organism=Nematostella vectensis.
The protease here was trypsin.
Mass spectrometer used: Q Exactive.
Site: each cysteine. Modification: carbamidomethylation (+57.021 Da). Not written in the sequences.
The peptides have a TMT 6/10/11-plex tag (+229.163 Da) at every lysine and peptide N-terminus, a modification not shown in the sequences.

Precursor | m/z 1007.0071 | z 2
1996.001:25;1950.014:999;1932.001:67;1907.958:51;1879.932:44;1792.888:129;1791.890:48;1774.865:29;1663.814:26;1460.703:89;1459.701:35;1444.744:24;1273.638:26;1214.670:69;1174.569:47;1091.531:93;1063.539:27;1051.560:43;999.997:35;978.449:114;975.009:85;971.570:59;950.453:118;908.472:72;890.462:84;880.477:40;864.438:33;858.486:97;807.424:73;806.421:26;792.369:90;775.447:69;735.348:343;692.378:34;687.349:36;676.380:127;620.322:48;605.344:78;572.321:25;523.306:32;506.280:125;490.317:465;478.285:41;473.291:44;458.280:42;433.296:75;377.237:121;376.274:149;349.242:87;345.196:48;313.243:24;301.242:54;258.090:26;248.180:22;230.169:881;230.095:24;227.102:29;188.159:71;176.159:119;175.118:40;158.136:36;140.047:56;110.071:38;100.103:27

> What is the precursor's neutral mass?
Neutral mass = 2 × (m/z − 1.00728) = 2012.000 Da.

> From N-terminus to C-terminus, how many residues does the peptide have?
Its length is 13 residues.

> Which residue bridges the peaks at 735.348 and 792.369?
The difference is 57.021, which corresponds to glycine (G), residue mass 57.021.

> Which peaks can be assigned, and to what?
{"y1 +K": 376.27, "y2 +N": 490.32, "y3 +D": 605.34, "y4 +A": 676.38, "y5 +V": 775.45, "b1 +F": 377.24, "b2 +E": 506.28, "b3 +N": 620.32, "b4 +D": 735.35, "b5 +G": 792.37, "b6 +W": 978.45, "b7 +L": 1091.53, "y2-NH3": 473.29, "y6-CH4SO": 858.49, "y7-CH4SO": 971.57, "y9-CH4SO": 1214.67, "b8-CH4SO": 1174.57, "b9-CH4SO": 1273.64, "b11-CH4SO": 1459.70, "a1": 349.24, "a2": 478.29, "a6": 950.45, "a7": 1063.54, "p-CH4SO 2+": 975.01, "intact tag": 230.17}

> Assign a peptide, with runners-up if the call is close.
FENDGWLM(+15.99)VADNK - 99%

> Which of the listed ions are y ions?
y1, y2, y3, y4 and y5.

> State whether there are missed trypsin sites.
Missed sites: 0.

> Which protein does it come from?
Uncharacterized protein (NEMVEDRAFT_v1g243058, A7S5T2), residues 147 to 159.

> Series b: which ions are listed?
b1, b2, b3, b4, b5, b6 and b7.